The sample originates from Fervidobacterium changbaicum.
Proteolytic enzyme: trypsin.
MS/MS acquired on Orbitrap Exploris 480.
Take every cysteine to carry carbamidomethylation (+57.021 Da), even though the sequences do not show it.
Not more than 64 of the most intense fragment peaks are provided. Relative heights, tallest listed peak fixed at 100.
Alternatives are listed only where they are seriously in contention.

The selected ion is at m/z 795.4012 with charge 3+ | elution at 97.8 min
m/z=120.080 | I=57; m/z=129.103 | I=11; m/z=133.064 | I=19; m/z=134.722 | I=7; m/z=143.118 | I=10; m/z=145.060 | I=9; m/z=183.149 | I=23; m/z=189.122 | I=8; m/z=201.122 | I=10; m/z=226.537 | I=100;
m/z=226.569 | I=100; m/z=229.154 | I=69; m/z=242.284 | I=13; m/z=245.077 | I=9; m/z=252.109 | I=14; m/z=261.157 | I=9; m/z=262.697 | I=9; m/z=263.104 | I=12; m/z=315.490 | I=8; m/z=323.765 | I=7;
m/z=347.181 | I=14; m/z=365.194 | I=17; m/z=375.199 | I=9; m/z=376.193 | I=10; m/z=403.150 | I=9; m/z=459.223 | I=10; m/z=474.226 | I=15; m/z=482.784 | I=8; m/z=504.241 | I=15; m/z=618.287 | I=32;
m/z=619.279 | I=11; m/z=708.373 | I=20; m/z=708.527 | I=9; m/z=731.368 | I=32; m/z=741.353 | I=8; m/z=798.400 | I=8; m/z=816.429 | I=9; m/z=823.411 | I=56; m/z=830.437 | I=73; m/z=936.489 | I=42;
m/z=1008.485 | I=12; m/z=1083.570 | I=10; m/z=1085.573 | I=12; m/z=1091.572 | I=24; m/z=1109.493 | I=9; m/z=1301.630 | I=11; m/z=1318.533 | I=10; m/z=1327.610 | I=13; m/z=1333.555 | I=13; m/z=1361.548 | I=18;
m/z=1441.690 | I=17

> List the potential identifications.
- HNLPFVDIFDENIVINENGGK (99%)

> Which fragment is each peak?
830.437 → y8
120.080 → immonium F
823.411 → b7
936.489 → b8
731.368 → y7
618.287 → y6
708.373 → b6
365.194 → b3
1441.690 → b12
504.241 → y5
252.109 → b2
347.181 → b3-H2O
263.104 → internal FD
129.103 → y1-H2O
1301.630 → y12
459.223 → internal PFVD
1083.570 → b9
261.157 → y3
375.199 → y4
245.077 → internal DE

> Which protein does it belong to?
Valine--tRNA ligase (valS, A0ABX5QU96), residues 286 to 306.

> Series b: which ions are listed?
b2, b3, b6, b7, b8, b9 and b12.